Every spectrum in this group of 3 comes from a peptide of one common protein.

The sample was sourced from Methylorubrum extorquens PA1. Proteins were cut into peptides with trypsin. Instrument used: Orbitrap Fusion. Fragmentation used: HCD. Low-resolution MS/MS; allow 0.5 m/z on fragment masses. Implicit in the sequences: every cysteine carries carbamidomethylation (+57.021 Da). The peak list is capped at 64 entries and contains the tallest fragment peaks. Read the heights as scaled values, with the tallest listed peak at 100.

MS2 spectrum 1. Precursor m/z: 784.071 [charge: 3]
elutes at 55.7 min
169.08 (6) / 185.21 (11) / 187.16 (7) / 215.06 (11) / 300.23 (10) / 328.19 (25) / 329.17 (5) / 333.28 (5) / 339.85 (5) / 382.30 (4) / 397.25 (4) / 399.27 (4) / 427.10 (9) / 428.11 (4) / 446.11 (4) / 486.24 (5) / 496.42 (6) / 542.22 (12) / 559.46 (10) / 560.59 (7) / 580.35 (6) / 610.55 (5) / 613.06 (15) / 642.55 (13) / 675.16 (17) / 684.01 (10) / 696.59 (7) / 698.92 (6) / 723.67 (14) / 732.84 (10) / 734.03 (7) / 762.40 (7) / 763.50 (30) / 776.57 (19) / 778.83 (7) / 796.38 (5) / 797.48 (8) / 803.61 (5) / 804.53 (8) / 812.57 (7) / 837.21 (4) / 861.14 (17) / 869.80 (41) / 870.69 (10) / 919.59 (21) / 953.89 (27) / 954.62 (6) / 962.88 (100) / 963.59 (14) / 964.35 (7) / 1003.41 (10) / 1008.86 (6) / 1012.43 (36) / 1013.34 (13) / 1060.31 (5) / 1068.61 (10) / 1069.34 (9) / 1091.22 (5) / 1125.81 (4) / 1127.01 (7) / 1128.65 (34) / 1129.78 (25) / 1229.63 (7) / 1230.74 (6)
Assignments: 187.16 a2, 215.06 b2, 300.23 a3, 328.19 b3, 333.28 y3, 399.27 a4, 559.46 y5, 613.06 y16³⁺, 675.16 y18³⁺ or y12-H2O²⁺, 684.01 y12²⁺, 732.84 y13²⁺, 812.57 y14²⁺, 869.80 y15²⁺, 962.88 y17²⁺, 1012.43 y18²⁺, 1068.61 y19²⁺, 1128.65 y10, 1129.78 y10 iso1, 1229.63 y11, 1230.74 y11 iso1
Hits:
* VDIVSVNCPHTPATYHLLSAR, high, 98%

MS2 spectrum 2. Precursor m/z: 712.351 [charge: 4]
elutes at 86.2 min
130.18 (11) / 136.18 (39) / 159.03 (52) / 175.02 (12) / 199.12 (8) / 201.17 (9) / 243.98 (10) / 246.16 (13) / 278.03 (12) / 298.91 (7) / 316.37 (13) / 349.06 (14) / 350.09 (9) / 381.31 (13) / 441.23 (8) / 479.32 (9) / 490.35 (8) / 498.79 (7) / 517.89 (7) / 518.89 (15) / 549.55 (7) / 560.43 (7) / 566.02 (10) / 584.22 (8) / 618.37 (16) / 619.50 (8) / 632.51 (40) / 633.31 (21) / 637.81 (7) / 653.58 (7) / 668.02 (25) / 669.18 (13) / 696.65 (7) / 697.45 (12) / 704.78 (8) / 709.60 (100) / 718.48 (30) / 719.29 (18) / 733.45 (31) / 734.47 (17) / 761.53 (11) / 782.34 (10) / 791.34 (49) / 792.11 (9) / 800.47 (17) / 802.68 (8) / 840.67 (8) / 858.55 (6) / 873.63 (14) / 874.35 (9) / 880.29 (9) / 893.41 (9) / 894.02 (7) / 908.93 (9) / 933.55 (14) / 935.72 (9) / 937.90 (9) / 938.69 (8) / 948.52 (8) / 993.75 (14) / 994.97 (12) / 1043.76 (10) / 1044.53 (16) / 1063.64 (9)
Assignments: 136.18 imm. Y, 159.03 imm. W, 175.02 y1, 246.16 y2, 490.35 y4, 560.43 b5-NH3, 618.37 y5, 619.50 y5 iso1, 632.51 b11²⁺, 668.02 b12²⁺ or b17³⁺, 709.60 b13-H2O²⁺, 718.48 b13²⁺, 733.45 y6, 734.47 y6 iso1, 893.41 b15²⁺, 933.55 y8, 948.52 b8, 1044.53 y9-H2O
Hits:
* RVPSHIEESLDATYWESLDQMLAR, high, 99%

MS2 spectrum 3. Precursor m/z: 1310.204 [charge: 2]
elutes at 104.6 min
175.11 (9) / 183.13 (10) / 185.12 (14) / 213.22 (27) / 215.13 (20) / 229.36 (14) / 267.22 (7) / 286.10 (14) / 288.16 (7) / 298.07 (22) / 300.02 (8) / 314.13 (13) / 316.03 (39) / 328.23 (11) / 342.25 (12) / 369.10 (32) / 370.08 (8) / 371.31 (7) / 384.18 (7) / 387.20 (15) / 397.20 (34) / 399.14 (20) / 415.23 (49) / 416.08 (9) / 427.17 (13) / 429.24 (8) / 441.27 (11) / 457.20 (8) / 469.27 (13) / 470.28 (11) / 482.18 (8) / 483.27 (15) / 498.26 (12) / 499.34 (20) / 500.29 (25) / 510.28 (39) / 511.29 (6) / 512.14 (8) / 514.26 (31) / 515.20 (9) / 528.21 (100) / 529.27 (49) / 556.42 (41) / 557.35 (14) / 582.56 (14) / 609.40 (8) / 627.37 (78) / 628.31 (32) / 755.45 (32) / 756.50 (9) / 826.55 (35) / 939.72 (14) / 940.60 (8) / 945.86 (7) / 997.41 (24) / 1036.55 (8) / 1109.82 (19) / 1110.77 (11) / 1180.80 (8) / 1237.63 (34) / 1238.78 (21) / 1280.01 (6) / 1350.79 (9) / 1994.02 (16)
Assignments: 175.11 y1, 183.13 b2-H2O, 298.07 b3-H2O, 316.03 b3, 384.18 y3-H2O, 387.20 a4, 397.20 b4-H2O, 415.23 b4, 416.08 b4 iso1, 482.18 y4-NH3, 499.34 y4, 500.29 a5, 510.28 b5-H2O, 511.29 b5-H2O iso1, 528.21 b5, 556.42 y5, 557.35 y5 iso1, 627.37 y6 or b6, 755.45 y7, 756.50 y7 iso1, 826.55 y8, 939.72 y9 or y19-H2O²⁺, 997.41 y20²⁺ or a10, 1109.82 y11, 1110.77 y11 iso1, 1180.80 y12, 1237.63 y13, 1238.78 y13 iso1, 1350.79 y14
Hits:
* EADVLVPTVTDEIGAGLLAQAGPNLR, high, 99%

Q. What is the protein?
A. D-glycerate dehydrogenase (BK022_06510, A0A1S1P7U0).

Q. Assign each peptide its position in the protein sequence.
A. EADVLVPTVTDEIGAGLLAQAGPNLR (50-75), RVPSHIEESLDATYWESLDQMLAR (186-209), VDIVSVNCPHTPATYHLLSAR (210-230).

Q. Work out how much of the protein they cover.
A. That is 71 of 334 residues, so 21%.